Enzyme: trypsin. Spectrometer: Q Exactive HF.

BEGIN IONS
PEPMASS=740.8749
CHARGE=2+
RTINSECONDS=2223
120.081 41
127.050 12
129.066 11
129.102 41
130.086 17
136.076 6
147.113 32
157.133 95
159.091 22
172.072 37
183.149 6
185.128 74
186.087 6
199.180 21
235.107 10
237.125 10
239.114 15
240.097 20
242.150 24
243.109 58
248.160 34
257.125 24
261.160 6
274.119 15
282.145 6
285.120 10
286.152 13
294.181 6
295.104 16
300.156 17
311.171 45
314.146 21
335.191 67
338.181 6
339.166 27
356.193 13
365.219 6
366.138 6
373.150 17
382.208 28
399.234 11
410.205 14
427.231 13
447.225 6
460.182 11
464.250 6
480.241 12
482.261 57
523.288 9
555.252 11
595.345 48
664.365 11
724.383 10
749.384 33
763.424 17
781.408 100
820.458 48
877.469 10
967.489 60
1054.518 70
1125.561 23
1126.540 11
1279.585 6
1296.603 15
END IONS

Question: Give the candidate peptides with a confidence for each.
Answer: LAGNASWGELFSTK (90%); or LAGNASWGEIFSTK (10%)
I/L variants: identical fragment masses.

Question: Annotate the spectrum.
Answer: 120.081 -> imm. F; 129.066 -> internal AG; 129.102 -> y1-H2O+; 130.086 -> y1-NH3+; 147.113 -> y1+; 157.133 -> a2+; 159.091 -> imm. W; 172.072 -> internal GN; 185.128 -> b2+; 186.087 -> internal NA; 235.107 -> internal FS; 242.150 -> b3+; 243.109 -> internal AGN; 248.160 -> y2+; 261.160 -> internal LF; 274.119 -> internal SW; 282.145 -> internal GEL-H2O; 300.156 -> internal GEL; 314.146 -> internal AGNA; 335.191 -> y3+; 338.181 -> b4-H2O+; 339.166 -> b4-NH3+; 356.193 -> b4+; 373.150 -> internal WGE; 399.234 -> a5+; 410.205 -> b5-NH3+; 427.231 -> b5+; 447.225 -> internal GELF; 460.182 -> internal SWGE; 464.250 -> y4-H2O+; 482.261 -> y4+; 595.345 -> y5+; 724.383 -> y6+; 781.408 -> y7+; 967.489 -> y8+; 1054.518 -> y9+; 1125.561 -> y10+; 1279.585 -> y12-NH3+

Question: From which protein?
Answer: Galactose transporter (GAL2, P13181), residues 311 to 324 (other genes whose proteins hold it: 1).

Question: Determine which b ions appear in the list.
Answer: b2, b3, b4 and b5.